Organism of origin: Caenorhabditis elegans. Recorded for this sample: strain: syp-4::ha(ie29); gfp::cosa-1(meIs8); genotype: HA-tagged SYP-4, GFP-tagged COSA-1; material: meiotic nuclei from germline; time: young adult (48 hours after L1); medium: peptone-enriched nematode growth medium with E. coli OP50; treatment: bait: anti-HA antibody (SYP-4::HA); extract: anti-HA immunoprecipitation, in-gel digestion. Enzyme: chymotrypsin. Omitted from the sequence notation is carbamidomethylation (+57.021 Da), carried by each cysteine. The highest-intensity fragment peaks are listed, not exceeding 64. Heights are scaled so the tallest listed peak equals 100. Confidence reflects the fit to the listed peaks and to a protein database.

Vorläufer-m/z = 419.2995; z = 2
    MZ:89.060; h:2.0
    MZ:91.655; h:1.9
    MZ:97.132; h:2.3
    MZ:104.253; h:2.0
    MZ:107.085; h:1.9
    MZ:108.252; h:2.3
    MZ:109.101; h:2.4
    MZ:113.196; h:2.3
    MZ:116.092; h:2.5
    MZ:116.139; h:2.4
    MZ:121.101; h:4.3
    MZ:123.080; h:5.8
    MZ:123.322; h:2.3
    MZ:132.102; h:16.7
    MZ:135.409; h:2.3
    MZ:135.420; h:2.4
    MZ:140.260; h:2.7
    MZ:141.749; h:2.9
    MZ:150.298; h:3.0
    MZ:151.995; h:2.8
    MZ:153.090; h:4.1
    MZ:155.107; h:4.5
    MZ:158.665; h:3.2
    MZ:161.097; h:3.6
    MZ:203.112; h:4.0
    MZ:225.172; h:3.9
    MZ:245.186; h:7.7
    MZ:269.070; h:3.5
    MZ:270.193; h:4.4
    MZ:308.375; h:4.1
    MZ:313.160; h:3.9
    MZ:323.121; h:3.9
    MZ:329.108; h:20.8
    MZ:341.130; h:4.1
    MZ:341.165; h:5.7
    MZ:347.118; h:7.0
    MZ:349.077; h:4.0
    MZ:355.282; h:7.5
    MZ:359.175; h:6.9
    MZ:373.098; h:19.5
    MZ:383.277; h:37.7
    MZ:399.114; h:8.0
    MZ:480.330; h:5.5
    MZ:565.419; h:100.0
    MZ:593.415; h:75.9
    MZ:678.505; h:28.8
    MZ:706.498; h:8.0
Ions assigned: 132.102 is y1, 245.186 is y2, 270.193 is b2, 383.277 is b3, 480.330 is b4, 593.415 is b5, 706.498 is b6, 355.282 is a3, 565.419 is a5, 678.505 is a6
Top candidate: RLLPIIL, moderate; alternatively LRIPLLL, very weak
Precursor neutral mass: 836.584 Da